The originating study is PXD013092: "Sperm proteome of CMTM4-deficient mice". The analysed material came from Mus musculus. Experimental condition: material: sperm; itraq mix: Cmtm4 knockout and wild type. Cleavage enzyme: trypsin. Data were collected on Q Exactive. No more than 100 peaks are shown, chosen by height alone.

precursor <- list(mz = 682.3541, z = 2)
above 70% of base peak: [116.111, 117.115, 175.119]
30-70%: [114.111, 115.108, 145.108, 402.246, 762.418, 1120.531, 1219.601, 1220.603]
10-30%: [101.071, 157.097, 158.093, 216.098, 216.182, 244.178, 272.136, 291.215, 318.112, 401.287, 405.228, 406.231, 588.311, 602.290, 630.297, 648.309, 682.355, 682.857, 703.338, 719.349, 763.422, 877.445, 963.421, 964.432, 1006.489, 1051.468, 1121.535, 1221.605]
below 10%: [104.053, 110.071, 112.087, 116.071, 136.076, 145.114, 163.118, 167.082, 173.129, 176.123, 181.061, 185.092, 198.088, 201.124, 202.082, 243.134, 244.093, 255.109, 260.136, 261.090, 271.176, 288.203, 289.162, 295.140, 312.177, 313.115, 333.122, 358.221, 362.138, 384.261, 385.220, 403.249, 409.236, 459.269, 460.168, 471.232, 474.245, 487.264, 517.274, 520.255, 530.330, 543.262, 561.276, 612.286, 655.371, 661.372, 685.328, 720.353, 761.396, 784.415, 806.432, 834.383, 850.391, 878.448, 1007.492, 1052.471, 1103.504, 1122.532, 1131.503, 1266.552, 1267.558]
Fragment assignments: 175.119 = y1, 288.203 = y2, 401.287 = y3, 530.330 = y4, 661.372 = y5, 762.418 = y6, 877.445 = y7, 1006.489 = y8, 1120.531 = y9, 244.178 = b1, 358.221 = b2, 487.264 = b3, 602.290 = b4, 703.338 = b5, 834.383 = b6, 963.421 = b7, 158.093 = y1-17, 271.176 = y2-17, 384.261 = y3-17, 1103.504 = y9-17, 685.328 = b5-18, 216.182 = a1, 459.269 = a3, 682.355 = p^2, 362.138 = internal TME, 460.168 = internal NEDT, 104.053 = M immonium, 112.087 = R-17 immonium, 145.108 = cleaved tag, 114.111 = tag reporter, 115.108 = tag reporter, 116.111 = tag reporter, 117.115 = tag reporter, 176.123 = y1+i, 682.857 = p^2+i, 763.422 = y6+i, 878.448 = y7+i, 964.432 = b7+i, 1007.492 = y8+i, 1121.535 = y9+i, 1122.532 = y9+2i
Call: (itraq4)-VNEDTMELIR - 0.99
Modified residues: an iTRAQ 4-plex tag on the N-terminus; Molecular formula: C54[13C]3H98N15[15N]O20S; Precursor error: +0.1 ppm; Organism: Mus musculus; Measured neutral mass: 1362.694 Da; Residues whose order the peaks leave open: none